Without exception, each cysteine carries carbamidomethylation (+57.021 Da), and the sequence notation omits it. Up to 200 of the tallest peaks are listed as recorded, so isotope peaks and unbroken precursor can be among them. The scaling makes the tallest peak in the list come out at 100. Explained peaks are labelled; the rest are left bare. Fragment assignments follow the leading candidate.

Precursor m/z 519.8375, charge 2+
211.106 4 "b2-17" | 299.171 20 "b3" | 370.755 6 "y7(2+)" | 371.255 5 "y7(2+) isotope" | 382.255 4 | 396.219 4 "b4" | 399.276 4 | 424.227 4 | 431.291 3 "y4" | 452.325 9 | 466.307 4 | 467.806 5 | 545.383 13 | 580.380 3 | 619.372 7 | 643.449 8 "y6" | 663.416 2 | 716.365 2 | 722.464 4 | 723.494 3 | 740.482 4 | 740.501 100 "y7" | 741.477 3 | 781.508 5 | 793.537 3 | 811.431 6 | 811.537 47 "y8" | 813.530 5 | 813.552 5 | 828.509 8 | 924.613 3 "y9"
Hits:
  NLAPVLVGKK	high
Modified residues: none
Molecular formula: C48H87N13O12
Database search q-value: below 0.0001
Measured neutral mass: 1037.660 Da

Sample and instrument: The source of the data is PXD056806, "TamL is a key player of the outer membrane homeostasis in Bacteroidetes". Sample organism: Flavobacterium johnsoniae. Digestion enzyme: trypsin. Instrument | timsTOF Pro.